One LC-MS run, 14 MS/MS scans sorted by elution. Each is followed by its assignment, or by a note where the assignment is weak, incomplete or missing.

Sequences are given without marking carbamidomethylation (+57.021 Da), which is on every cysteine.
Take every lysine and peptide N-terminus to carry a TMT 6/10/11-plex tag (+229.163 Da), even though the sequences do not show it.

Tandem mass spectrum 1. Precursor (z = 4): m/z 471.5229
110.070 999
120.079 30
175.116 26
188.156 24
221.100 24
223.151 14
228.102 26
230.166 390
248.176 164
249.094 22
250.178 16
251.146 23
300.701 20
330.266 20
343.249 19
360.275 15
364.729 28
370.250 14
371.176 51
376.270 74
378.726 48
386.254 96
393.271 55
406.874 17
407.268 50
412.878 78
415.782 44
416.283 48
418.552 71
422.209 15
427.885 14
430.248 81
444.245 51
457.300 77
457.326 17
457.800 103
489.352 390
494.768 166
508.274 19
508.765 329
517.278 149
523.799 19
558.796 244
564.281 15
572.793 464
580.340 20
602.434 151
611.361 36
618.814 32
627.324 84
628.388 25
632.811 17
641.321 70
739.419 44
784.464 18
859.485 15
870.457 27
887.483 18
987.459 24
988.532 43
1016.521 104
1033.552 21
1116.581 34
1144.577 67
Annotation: 489.352 = y2, 602.434 = y3, 370.250 = y4(2+), 343.249 = b1, 250.178 = b2(2+), 628.388 = b3, 378.726 = b4(2+), 887.483 = b5, 444.245 = b5(2+), 1016.521 = b6, 508.765 = b6(2+), 1144.577 = b7, 572.793 = b7(2+), 641.321 = b8(2+), 427.885 = b8(3+), 611.361 = b3-NH3, 739.419 = b4-NH3, 870.457 = b5-NH3, 564.281 = b7-NH3(2+), 632.811 = b8-NH3(2+), 859.485 = a5, 988.532 = a6, 1116.581 = a7, 223.151 = int(HL-CO), 251.146 = int(HL), 110.070 = imm H, 230.166 = whole tag
Best match: LREQMEQHLKL - very high
Theoretical neutral mass: 1882.0864 Da | Measured neutral mass: 1882.062 Da

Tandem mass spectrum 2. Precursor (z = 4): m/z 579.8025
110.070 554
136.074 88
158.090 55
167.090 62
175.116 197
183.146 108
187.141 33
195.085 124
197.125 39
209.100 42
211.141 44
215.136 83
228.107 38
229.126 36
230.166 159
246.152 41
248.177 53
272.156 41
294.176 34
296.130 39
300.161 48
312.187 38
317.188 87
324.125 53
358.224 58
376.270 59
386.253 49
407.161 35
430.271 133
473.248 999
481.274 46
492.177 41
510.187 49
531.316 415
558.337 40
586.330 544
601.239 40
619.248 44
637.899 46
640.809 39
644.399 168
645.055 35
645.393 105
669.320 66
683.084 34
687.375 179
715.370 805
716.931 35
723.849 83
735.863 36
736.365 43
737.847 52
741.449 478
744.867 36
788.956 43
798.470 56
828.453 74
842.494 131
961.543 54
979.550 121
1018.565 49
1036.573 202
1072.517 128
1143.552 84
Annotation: 175.116 = y1, 246.152 = y2, 317.188 = y3, 430.271 = y4, 531.316 = y5, 644.399 = y6, 741.449 = y7, 842.494 = y8, 979.550 = y9, 1036.573 = y10, 744.867 = y14(2+), 358.224 = b2, 473.248 = b3, 586.330 = b4, 715.370 = b5, 828.453 = b6, 1072.517 = b8, 1143.552 = b9, 640.809 = b10(2+), 669.320 = b11(2+), 737.847 = b12(2+), 158.090 = y1-NH3, 229.126 = y2-NH3, 300.161 = y3-NH3, 961.543 = y9-H2O, 481.274 = y9-H2O(2+), 1018.565 = y10-H2O, 735.863 = y14-H2O(2+), 558.337 = a4, 687.375 = a5, 167.090 = int(HG-CO), 183.146 = int(PL-CO), 187.141 = int(LT-CO), 195.085 = int(HG), 197.125 = int(LT-H2O), 209.100 = int(AH), 211.141 = int(PL), 215.136 = int(LT), 294.176 = int(TPL-H2O), 296.130 = int(GHT), 312.187 = int(TPL), 324.125 = int(DAH), 110.070 = imm H, 230.166 = whole tag, 736.365 = y14-H2O(2+) M+1
Best match: GADLEIEDAHGHTPLTLAAR - very high
Theoretical neutral mass: 2315.2073 Da | Measured neutral mass: 2315.181 Da

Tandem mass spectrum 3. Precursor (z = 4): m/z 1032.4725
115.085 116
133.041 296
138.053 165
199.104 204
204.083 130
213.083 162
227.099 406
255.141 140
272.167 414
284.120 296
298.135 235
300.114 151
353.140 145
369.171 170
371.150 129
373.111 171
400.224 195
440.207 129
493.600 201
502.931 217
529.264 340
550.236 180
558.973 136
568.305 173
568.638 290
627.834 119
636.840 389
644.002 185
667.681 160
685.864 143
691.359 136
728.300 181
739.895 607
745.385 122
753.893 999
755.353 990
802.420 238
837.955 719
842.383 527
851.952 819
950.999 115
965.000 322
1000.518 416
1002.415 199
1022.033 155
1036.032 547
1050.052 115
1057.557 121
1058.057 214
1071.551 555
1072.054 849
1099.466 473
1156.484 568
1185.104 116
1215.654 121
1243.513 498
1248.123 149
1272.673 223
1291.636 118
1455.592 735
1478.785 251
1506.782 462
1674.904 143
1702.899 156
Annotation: 272.167 = y2, 400.224 = y3, 529.264 = y4, 755.353 = y6, 842.383 = y7, 1002.415 = y8, 1099.466 = y9, 550.236 = y9(2+), 1156.484 = y10, 1243.513 = y11, 1455.592 = y13, 728.300 = y13(2+), 1215.654 = b9, 1272.673 = b10, 636.840 = b10(2+), 1506.782 = b12, 753.893 = b12(2+), 502.931 = b12(3+), 802.420 = b13(2+), 1702.899 = b14, 851.952 = b14(2+), 568.305 = b14(3+), 965.000 = b16(2+), 1000.518 = b17(2+), 1036.032 = b18(2+), 1071.551 = b19(2+), 255.141 = y2-NH3, 627.834 = b10-H2O(2+), 745.385 = b12-NH3(2+), 1478.785 = a12, 1674.904 = a14, 199.104 = int(PE-CO), 213.083 = int(PD), 227.099 = int(PE), 284.120 = int(PEG), 298.135 = int(PEA), 300.114 = int(PDS), 369.171 = int(PEAA), 371.150 = int(PEGS), 373.111 = int(CPD), 440.207 = int(PEAAA), 133.041 = imm C(cam), 568.638 = b14(3+) M+1, 1072.054 = b19(2+) M+1
Best match: GRAELVCLSGPHPVPEAAAPEGSCPDSGPCSPEEQPR - very high
Theoretical neutral mass: 4125.9146 Da | Measured neutral mass: 4125.861 Da

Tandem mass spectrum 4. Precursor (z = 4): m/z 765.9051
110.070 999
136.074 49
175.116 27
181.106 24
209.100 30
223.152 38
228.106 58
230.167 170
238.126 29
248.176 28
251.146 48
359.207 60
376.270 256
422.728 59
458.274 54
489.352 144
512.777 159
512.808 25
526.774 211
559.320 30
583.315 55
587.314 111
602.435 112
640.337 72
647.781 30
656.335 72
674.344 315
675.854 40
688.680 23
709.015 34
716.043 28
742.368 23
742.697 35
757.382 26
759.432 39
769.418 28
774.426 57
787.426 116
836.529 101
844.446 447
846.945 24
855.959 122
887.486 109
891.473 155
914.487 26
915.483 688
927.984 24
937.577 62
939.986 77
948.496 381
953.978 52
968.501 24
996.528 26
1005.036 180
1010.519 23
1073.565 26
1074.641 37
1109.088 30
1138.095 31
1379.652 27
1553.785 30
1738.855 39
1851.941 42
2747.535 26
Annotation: 376.270 = y1, 489.352 = y2, 602.435 = y3, 836.529 = y5, 937.577 = y6, 1074.641 = y7, 774.426 = y11(2+), 855.959 = y12(2+), 891.473 = y13(2+), 948.496 = y14(2+), 1005.036 = y15(2+), 1073.565 = y16(2+), 716.043 = y16(3+), 1109.088 = y17(2+), 359.207 = b1, 458.274 = b2, 587.314 = b3, 674.344 = b4, 787.426 = b5, 844.446 = b6, 915.483 = b7, 526.774 = b8(2+), 583.315 = b9(2+), 640.337 = b10(2+), 675.854 = b11(2+), 757.382 = b12(2+), 742.368 = b18(3+), 846.945 = y12-H2O(2+), 939.986 = y14-NH3(2+), 996.528 = y15-NH3(2+), 656.335 = b4-H2O, 769.418 = b5-H2O, 559.320 = a3, 759.432 = a5, 887.486 = a7, 181.106 = int(AH-CO), 209.100 = int(AH), 223.152 = int(HL-CO), 251.146 = int(HL), 110.070 = imm H, 136.074 = imm Y, 230.167 = whole tag, 742.697 = b18(3+) M+1
Best match: EVESIGAHLNAYSTREHTAYLIK - very high
Theoretical neutral mass: 3059.6446 Da | Measured neutral mass: 3059.591 Da

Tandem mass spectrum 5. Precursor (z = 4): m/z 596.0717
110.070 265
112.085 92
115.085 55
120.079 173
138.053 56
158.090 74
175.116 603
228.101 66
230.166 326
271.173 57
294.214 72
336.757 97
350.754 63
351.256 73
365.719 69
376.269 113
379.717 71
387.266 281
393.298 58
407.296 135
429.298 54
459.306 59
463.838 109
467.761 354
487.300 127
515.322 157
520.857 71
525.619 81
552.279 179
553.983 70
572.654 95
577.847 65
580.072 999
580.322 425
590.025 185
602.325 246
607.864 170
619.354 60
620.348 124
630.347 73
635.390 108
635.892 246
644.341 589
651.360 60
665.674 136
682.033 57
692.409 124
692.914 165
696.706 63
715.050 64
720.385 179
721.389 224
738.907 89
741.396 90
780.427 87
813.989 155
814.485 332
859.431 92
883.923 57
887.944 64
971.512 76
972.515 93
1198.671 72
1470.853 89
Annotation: 175.116 = y1, 387.266 = y3, 630.347 = y5, 607.864 = y8(2+), 738.907 = y10(2+), 487.300 = b3, 602.325 = b4, 379.717 = b5(2+), 665.674 = b13(3+), 158.090 = y1-NH3, 741.396 = b5-NH3, 459.306 = a3, 580.072 = precursor-CH4SO(4+), 620.348 = int(FDK), 112.085 = imm R-NH3, 120.079 = imm F, 230.166 = whole tag, 580.322 = precursor-CH4SO(4+) M+1
Best match: GSIDRM(ox)FDKNLQDLVR - high
Theoretical neutral mass: 2380.2939 Da | Measured neutral mass: 2380.258 Da

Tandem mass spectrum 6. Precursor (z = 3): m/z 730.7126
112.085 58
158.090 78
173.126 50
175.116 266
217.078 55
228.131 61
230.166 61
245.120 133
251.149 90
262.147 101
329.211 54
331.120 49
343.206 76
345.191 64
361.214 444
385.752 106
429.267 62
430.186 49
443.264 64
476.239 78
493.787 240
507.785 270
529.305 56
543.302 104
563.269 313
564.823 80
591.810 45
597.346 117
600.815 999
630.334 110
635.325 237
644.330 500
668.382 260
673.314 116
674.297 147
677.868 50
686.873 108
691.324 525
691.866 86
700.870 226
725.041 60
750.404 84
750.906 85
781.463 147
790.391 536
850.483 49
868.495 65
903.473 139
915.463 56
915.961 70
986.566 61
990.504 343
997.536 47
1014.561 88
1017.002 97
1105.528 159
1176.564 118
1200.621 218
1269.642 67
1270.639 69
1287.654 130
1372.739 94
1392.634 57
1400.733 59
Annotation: 175.116 = y1, 262.147 = y2, 361.214 = y3, 476.239 = y4, 563.269 = y5, 691.324 = y6, 790.391 = y7, 903.473 = y8, 990.504 = y9, 1105.528 = y10, 1176.564 = y11, 1392.634 = y13, 345.191 = b1, 251.149 = b2(2+), 443.264 = b6(2+), 1014.561 = b7, 507.785 = b7(2+), 543.302 = b8(2+), 1200.621 = b9, 600.815 = b9(2+), 1287.654 = b10, 644.330 = b10(2+), 1400.733 = b11, 700.870 = b11(2+), 750.404 = b12(2+), 915.463 = b15(2+), 158.090 = y1-NH3, 245.120 = y2-NH3, 343.206 = y3-H2O, 673.314 = y6-H2O, 674.297 = y6-NH3, 597.346 = b3-NH3, 668.382 = b4-NH3, 781.463 = b5-NH3, 868.495 = b6-NH3, 997.536 = b7-NH3, 591.810 = b9-H2O(2+), 1269.642 = b10-H2O, 635.325 = b10-H2O(2+), 691.866 = b11-H2O(2+), 986.566 = a7, 1372.739 = a11, 725.041 = precursor-NH3(3+), 217.078 = int(SE), 228.131 = int(VQ), 331.120 = int(QSD), 430.186 = int(VQSD), 112.085 = imm R-NH3, 230.166 = whole tag, 750.906 = b12(2+) M+1, 915.961 = b15(2+) M+1, 1270.639 = b10-H2O M+1
Best match: DRLALSEADSLVQSDVSR - very high
Theoretical neutral mass: 2189.1491 Da | Measured neutral mass: 2189.116 Da

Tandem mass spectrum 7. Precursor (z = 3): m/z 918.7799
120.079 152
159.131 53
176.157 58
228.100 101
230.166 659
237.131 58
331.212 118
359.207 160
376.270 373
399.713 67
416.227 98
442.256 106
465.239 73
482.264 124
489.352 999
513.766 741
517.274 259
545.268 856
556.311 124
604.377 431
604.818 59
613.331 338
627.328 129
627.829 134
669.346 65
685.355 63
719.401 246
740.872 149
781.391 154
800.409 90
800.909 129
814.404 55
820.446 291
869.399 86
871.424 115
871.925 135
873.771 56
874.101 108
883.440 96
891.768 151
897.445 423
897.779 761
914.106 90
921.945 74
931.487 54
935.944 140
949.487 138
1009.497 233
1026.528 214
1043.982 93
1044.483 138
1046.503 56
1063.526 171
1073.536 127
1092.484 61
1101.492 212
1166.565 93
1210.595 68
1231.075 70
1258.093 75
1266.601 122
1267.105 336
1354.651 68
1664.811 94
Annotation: 376.270 = y1, 489.352 = y2, 604.377 = y3, 719.401 = y4, 820.446 = y5, 949.487 = y6, 1063.526 = y7, 1210.595 = y8, 1354.651 = y10, 359.207 = b1, 416.227 = b2, 545.268 = b3, 399.713 = b5(2+), 1026.528 = b7, 513.766 = b7(2+), 627.328 = b9(2+), 931.487 = y6-H2O, 1046.503 = y7-NH3, 1664.811 = y13-CH4SO, 781.391 = b5-NH3, 1009.497 = b7-NH3, 331.212 = a1, 517.274 = a3, 897.445 = precursor-CH4SO(3+), 482.264 = int(PRID), 120.079 = imm F, 230.166 = whole tag, 627.829 = b9(2+) M+1, 897.779 = precursor-CH4SO(3+) M+1
Best match: EGEPRIDINM(ox)SGFNETDDLK - very high
Theoretical neutral mass: 2753.3584 Da | Measured neutral mass: 2753.318 Da

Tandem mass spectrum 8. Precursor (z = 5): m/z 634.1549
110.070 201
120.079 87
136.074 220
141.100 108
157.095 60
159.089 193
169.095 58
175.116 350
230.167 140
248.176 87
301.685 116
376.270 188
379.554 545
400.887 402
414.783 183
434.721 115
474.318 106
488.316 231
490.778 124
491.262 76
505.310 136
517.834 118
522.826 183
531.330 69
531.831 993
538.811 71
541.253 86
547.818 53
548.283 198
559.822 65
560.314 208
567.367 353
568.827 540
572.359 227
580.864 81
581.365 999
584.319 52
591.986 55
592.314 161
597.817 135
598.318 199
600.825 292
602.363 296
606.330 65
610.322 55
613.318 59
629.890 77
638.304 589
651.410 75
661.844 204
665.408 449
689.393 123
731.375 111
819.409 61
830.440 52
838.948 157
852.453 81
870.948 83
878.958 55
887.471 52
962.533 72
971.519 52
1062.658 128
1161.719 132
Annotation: 175.116 = y1, 488.316 = y8(2+), 1062.658 = y9, 531.831 = y9(2+), 1161.719 = y10, 581.365 = y10(2+), 531.330 = b3, 602.363 = b4, 522.826 = y9-H2O(2+), 572.359 = y10-H2O(2+), 120.079 = imm F, 136.074 = imm Y
Best match: LTSAIGAQGPASMMAYLLVSGLFLTRLR - low
Measured neutral mass: 3165.738 Da

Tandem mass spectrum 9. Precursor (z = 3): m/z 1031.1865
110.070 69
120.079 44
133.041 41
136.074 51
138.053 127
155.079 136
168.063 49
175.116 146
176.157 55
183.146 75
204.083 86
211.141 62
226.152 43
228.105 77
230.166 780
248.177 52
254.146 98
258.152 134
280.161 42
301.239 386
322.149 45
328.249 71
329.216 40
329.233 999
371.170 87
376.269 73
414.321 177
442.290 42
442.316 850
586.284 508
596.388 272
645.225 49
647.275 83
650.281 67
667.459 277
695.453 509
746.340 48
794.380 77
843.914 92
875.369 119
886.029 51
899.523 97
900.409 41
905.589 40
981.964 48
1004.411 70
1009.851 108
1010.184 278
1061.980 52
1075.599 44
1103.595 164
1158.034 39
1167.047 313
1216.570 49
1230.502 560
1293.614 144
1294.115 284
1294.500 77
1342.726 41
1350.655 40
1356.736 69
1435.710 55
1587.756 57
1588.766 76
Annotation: 175.116 = y1, 322.149 = y2, 650.281 = y5, 1294.500 = y11, 329.233 = b1, 442.316 = b2, 596.388 = b4, 695.453 = b5, 905.589 = b7, 899.523 = b12(2+), 258.152 = y2-CH4SO, 586.284 = y5-CH4SO, 875.369 = y8-CH4SO, 1004.411 = y9-CH4SO, 1230.502 = y11-CH4SO, 1587.756 = y12-CH4SO, 301.239 = a1, 414.321 = a2, 667.459 = a5, 1009.851 = precursor-CH4SO(3+), 254.146 = int(PGV), 371.170 = int(PIC), 645.225 = int(PEESSD), 647.275 = int(PICFE), 746.340 = int(PICFEV), 120.079 = imm F, 133.041 = imm C(cam), 230.166 = whole tag, 1010.184 = precursor-CH4SO(3+) M+1, 1588.766 = y12-CH4SO M+1
Best match: VIPGVPICFEVKPEESSDAQEM(ox)R - high
Theoretical neutral mass: 3090.5772 Da | Measured neutral mass: 3090.538 Da

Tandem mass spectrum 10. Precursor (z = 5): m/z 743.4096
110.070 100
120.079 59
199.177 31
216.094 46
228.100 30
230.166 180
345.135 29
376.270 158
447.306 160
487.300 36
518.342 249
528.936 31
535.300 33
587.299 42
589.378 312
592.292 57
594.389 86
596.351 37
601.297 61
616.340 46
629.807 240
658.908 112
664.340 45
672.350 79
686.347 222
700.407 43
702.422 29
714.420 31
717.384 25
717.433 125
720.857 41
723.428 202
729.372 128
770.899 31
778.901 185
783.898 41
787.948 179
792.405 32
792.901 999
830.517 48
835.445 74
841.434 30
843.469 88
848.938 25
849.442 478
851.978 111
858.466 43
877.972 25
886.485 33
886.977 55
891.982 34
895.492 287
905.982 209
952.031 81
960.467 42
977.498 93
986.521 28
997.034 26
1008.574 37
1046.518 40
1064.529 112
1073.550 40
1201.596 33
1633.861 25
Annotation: 376.270 = y1, 447.306 = y2, 518.342 = y3, 589.378 = y4, 717.433 = y5, 830.517 = y6, 594.389 = y7(2+), 658.908 = y8(2+), 723.428 = y9(2+), 787.948 = y10(2+), 851.978 = y11(2+), 895.492 = y12(2+), 952.031 = y13(2+), 1008.574 = y14(2+), 535.300 = b3, 664.340 = b4, 977.498 = b7, 1064.529 = b8, 1201.596 = b9, 601.297 = b9(2+), 629.807 = b10(2+), 686.347 = b11(2+), 792.901 = b13(2+), 849.442 = b14(2+), 905.982 = b15(2+), 1633.861 = b26(2+), 700.407 = y5-NH3, 714.420 = y9-H2O(2+), 843.469 = y11-NH3(2+), 886.485 = y12-H2O(2+), 886.977 = y12-NH3(2+), 1046.518 = b8-H2O, 592.292 = b9-H2O(2+), 783.898 = b13-H2O(2+), 997.034 = b17-H2O(2+), 216.094 = int(SQ), 345.135 = int(SQE), 487.300 = int(EK), 616.340 = int(EEK), 110.070 = imm H, 230.166 = whole tag
Best match: AYAEELASHGLNVILISQEEEKLQAAAK - very high
Theoretical neutral mass: 3712.0656 Da | Measured neutral mass: 3712.012 Da

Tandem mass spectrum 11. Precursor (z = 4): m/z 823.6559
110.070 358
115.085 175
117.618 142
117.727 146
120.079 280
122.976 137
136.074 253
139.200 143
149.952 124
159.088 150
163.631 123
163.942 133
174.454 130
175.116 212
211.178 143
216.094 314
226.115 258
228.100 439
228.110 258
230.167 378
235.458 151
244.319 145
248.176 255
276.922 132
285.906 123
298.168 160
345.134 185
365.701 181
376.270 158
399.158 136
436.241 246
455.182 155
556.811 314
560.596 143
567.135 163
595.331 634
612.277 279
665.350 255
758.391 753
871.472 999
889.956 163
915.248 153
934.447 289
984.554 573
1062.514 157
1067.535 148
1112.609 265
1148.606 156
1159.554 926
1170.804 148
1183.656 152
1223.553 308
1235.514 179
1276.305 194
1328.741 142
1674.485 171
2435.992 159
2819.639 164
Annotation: 175.116 = y1, 226.115 = y3(2+), 665.350 = y5, 1223.553 = y10, 612.277 = y10(2+), 595.331 = b3, 298.168 = b3(2+), 758.391 = b4, 871.472 = b5, 436.241 = b5(2+), 984.554 = b6, 1112.609 = b7, 556.811 = b7(2+), 1183.656 = b8, 934.447 = y8-CH4SO, 1159.554 = y10-CH4SO, 216.094 = int(TN), 345.134 = int(TNE), 110.070 = imm H, 120.079 = imm F, 136.074 = imm Y, 230.167 = whole tag
Best match: HLDYLIQATNETNVNIPQM(ox)ADTLFER - high
Theoretical neutral mass: 3290.6444 Da | Measured neutral mass: 3290.594 Da

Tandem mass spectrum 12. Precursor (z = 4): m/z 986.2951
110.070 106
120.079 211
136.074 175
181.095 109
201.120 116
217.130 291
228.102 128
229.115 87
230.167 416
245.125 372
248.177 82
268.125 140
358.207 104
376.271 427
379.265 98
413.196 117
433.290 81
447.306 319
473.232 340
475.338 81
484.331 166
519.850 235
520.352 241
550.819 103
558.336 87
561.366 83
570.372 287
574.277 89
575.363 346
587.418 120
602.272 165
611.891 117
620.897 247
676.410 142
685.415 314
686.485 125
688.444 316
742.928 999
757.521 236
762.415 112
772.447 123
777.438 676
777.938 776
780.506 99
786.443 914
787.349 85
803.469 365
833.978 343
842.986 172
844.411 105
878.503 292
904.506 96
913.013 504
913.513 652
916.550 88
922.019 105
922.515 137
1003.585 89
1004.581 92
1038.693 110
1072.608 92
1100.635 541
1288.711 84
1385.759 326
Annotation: 376.271 = y1, 447.306 = y2, 575.363 = y3, 688.444 = y4, 803.469 = y5, 916.550 = y6, 1003.585 = y7, 1100.635 = y8, 550.819 = y8(2+), 1288.711 = y10, 1385.759 = y11, 587.418 = b1, 686.485 = b2, 757.521 = b3, 379.265 = b3(2+), 484.331 = b5(2+), 1038.693 = b6, 519.850 = b6(2+), 570.372 = b7(2+), 620.897 = b8(2+), 685.415 = b9(2+), 742.928 = b10(2+), 786.443 = b11(2+), 842.986 = b12(2+), 878.503 = b13(2+), 922.019 = b14(2+), 558.336 = y3-NH3, 561.366 = b7-H2O(2+), 611.891 = b8-H2O(2+), 676.410 = b9-H2O(2+), 777.438 = b11-H2O(2+), 833.978 = b12-H2O(2+), 913.013 = b14-H2O(2+), 913.513 = b14-NH3(2+), 201.120 = int(SL), 217.130 = int(PF-CO), 229.115 = int(ID), 245.125 = int(PF), 358.207 = int(IPF), 413.196 = int(PSID), 473.232 = int(PFID), 602.272 = int(PFIDE), 120.079 = imm F, 230.167 = whole tag, 520.352 = b6(2+) M+1, 777.938 = b11-H2O(2+) M+1, 922.515 = b14(2+) M+1, 1004.581 = y7 M+1
Best match: KVAPLATTEDSLASIPFIDEPTSPSIDLQAK - very high
Theoretical neutral mass: 3941.1858 Da | Measured neutral mass: 3941.151 Da

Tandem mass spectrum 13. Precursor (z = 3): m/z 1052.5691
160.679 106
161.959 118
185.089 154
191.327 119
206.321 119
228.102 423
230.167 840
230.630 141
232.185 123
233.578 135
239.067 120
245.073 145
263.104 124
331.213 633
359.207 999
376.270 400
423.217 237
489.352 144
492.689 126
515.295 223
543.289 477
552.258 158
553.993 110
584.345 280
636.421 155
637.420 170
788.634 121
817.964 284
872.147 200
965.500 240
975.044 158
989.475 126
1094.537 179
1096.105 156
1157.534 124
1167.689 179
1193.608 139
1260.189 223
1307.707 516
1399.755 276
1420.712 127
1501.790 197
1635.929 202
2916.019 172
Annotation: 376.270 = y1, 489.352 = y2, 636.421 = y3, 1167.689 = y7, 584.345 = y7(2+), 817.964 = y12(2+), 1096.105 = y17(2+), 359.207 = b1, 543.289 = b3, 965.500 = b7, 1094.537 = b8, 1193.608 = b9, 331.213 = a1, 515.295 = a3, 185.089 = int(PS), 245.073 = int(DE), 423.217 = int(PPID), 552.258 = int(PPIDE), 230.167 = whole tag
Best match: EPSPPIDEVINTPGVVDRFVEFLK - high
Theoretical neutral mass: 3154.7320 Da | Measured neutral mass: 3154.685 Da

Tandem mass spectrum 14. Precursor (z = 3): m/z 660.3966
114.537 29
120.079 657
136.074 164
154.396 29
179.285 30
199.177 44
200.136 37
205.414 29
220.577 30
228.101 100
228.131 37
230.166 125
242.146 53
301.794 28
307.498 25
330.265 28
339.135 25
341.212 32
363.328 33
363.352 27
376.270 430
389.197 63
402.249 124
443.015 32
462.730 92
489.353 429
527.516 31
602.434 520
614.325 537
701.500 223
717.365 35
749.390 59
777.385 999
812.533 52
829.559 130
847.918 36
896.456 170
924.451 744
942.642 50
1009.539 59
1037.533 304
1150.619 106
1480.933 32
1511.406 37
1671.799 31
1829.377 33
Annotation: 376.270 = y1, 489.353 = y2, 602.434 = y3, 701.500 = y4, 829.559 = y5, 942.642 = y6, 402.249 = b2, 614.325 = b4, 777.385 = b5, 924.451 = b6, 1037.533 = b7, 1150.619 = b8, 812.533 = y5-NH3, 749.390 = a5, 896.456 = a6, 1009.539 = a7, 200.136 = int(QV-CO), 228.131 = int(QV), 242.146 = int(LQ), 341.212 = int(LQV), 120.079 = imm F, 136.074 = imm Y, 230.166 = whole tag
Best match: TAPDYFLLQVLLK - very high
Theoretical neutral mass: 1978.1909 Da | Measured neutral mass: 1978.168 Da

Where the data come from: The sample was prepared from Mus musculus. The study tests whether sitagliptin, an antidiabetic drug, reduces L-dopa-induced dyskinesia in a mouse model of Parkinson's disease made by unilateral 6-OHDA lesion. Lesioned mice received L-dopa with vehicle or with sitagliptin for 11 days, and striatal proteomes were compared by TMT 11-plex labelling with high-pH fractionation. Recorded for this sample: run type: fraction series; material: striatum; mixed conditions: vehicle + L-dopa and sitagliptin + L-dopa; fraction: fraction 07. Enzyme used for proteolysis: trypsin. MS instrument: Orbitrap Exploris 240 | fragmentation: HCD.